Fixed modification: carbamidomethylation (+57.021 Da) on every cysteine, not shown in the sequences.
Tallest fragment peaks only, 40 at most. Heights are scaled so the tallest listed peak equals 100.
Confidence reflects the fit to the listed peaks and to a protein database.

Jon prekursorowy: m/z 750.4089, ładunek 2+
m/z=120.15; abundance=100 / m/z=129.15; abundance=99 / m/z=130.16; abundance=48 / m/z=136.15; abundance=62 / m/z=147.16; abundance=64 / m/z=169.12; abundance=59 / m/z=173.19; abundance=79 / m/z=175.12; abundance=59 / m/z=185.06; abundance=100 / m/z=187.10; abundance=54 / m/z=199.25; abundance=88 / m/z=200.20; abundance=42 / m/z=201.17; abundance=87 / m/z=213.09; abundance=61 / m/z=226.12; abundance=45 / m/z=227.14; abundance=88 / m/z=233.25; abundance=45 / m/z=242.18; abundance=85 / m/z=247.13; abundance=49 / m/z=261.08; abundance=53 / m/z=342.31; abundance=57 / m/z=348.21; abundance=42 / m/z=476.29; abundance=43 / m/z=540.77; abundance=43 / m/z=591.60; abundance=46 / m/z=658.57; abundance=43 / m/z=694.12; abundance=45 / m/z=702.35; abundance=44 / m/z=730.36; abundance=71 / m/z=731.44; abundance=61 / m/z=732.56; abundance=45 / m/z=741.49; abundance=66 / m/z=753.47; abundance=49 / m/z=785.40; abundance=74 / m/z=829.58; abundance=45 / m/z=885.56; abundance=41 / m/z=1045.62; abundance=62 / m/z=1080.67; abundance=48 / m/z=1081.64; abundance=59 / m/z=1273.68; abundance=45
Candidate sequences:
#1 ILDIDHFGLETVK (99%)
Modifications: none
Monoisotopic mass: 1498.8031 Da
Error: +0.1 ppm
Share of listed intensity explained: 32%
Bond coverage: 6 of 12
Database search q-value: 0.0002
Annotated peaks:
m/z=120.15; abundance=100; ann=imm(F) / m/z=129.15; abundance=99; ann=y1-H2O / m/z=130.16; abundance=48; ann=n/a / m/z=136.15; abundance=62; ann=n/a / m/z=147.16; abundance=64; ann=y1 / m/z=169.12; abundance=59; ann=n/a / m/z=173.19; abundance=79; ann=n/a / m/z=175.12; abundance=59; ann=n/a / m/z=185.06; abundance=100; ann=n/a / m/z=187.10; abundance=54; ann=n/a / m/z=199.25; abundance=88; ann=a2 / m/z=200.20; abundance=42; ann=n/a / m/z=201.17; abundance=87; ann=n/a / m/z=213.09; abundance=61; ann=n/a / m/z=226.12; abundance=45; ann=n/a / m/z=227.14; abundance=88; ann=b2 / m/z=233.25; abundance=45; ann=n/a / m/z=242.18; abundance=85; ann=n/a / m/z=247.13; abundance=49; ann=n/a / m/z=261.08; abundance=53; ann=n/a / m/z=342.31; abundance=57; ann=b3 / m/z=348.21; abundance=42; ann=n/a / m/z=476.29; abundance=43; ann=y4 / m/z=540.77; abundance=43; ann=n/a / m/z=591.60; abundance=46; ann=n/a / m/z=658.57; abundance=43; ann=n/a / m/z=694.12; abundance=45; ann=y12++ / m/z=702.35; abundance=44; ann=n/a / m/z=730.36; abundance=71; ann=n/a / m/z=731.44; abundance=61; ann=n/a / m/z=732.56; abundance=45; ann=n/a / m/z=741.49; abundance=66; ann=precursor-H2O++ / m/z=753.47; abundance=49; ann=n/a / m/z=785.40; abundance=74; ann=n/a / m/z=829.58; abundance=45; ann=n/a / m/z=885.56; abundance=41; ann=n/a / m/z=1045.62; abundance=62; ann=y9 / m/z=1080.67; abundance=48; ann=n/a / m/z=1081.64; abundance=59; ann=n/a / m/z=1273.68; abundance=45; ann=y11

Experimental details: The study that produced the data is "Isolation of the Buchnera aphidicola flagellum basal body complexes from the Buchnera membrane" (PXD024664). The sample was taken from Buchnera aphidicola str. APS (Acyrthosiphon pisum). Conditions of this sample: strain: APS (symbiont of Acyrthosiphon pisum); material: Buchnera cells isolated from pea aphids; host: Acyrthosiphon pisum line LSR1, 4th instar. Protein digestion was performed with trypsin. The data come from Orbitrap Fusion. Fragments were measured at unit resolution, so match them within 0.5 m/z.